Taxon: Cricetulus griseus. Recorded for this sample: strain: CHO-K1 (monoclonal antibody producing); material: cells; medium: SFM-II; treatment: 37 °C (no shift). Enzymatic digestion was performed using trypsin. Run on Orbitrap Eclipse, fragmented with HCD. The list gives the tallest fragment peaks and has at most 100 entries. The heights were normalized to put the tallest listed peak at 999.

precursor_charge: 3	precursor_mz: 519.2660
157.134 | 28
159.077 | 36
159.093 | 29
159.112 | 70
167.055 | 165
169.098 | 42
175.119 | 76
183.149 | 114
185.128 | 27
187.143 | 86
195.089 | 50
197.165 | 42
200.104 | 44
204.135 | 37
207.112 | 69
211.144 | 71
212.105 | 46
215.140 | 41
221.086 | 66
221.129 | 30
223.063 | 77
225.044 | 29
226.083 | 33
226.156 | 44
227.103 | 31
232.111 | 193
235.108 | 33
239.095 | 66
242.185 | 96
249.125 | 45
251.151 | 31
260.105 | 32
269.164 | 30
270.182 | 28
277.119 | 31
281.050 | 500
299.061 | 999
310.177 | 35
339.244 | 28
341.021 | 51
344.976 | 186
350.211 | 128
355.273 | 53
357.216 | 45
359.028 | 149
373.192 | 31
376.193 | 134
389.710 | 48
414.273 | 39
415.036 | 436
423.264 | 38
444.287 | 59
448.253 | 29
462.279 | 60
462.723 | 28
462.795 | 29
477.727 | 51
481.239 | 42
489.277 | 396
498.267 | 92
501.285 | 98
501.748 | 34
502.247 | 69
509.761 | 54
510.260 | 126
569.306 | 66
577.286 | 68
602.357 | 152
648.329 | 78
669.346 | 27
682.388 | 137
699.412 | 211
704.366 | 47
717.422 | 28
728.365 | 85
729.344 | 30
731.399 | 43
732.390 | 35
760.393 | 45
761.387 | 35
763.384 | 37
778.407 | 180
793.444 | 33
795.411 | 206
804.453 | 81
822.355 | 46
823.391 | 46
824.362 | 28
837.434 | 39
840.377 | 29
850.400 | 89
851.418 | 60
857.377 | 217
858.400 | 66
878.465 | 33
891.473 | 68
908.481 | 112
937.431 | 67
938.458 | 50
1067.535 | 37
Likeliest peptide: KPLNC(+57.02)DEPILSNR (98%)
Formula: C65H110N20O22S
Calculated mass: 1554.7824 Da
Backbone bonds with an ion: 7 of 12
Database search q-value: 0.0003
Protein: Phosphatidylethanolamine-binding protein 1 (Pebp1, A0A8C2MPJ6)
Position in protein: 149-161
Protein's organism: Cricetulus griseus
Neutral mass: 1554.776 Da
Peptide ends: one end was not made by the enzyme
Order not fixed by the main ion series: K1-P2, N4-E7, S11-N12
Fragment annotation:
  489.277 y4+
  857.377 b7+
  699.412 y6+
  602.357 y5+
  682.388 y6-NH3+
  376.193 y3+
  350.211 y6++
  175.119 y1+
  477.727 b8++
  226.156 b2+
  1067.535 b9+
  339.244 b3+